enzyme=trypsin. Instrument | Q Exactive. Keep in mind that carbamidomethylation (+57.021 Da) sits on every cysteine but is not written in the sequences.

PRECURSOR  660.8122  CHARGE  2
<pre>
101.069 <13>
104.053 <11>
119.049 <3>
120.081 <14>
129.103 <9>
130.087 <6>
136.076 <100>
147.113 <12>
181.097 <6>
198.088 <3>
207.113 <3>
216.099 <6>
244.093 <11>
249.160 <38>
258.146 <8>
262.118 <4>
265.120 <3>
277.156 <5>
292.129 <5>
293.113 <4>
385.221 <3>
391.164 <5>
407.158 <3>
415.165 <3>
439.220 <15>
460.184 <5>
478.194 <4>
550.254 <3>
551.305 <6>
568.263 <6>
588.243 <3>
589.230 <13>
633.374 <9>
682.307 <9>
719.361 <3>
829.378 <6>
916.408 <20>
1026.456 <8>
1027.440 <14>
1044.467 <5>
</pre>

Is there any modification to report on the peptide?
No, nothing to report.

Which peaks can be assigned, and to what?
147.113: y1 +K; 439.220: y3 +YE; 568.263: y4 +E; 682.307: y5 +N; 829.378: y6 +F; 916.408: y7 +S; 1044.467: y8 +Q; 277.156: b2 +LY; 129.103: y1-H2O; 130.087: y1-NH3; 258.146: y2-H2O; 550.254: y4-H2O; 1026.456: y8-H2O; 249.160: a2; 198.088: internal QS-H2O; 216.099: internal QS; 244.093: internal NE; 262.118: internal FN; 265.120: internal EY-CO; 292.129: internal YQ; 293.113: internal EY; 391.164: internal FNE; 407.158: internal NEY; 478.194: internal SFNE; 120.081: immonium F; 136.076: immonium Y

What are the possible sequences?
LYQSFNEYEK, 99%

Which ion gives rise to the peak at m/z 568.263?
What appears at m/z 568.263 is y4, namely the last 4 residues (EYEK), charge 1+.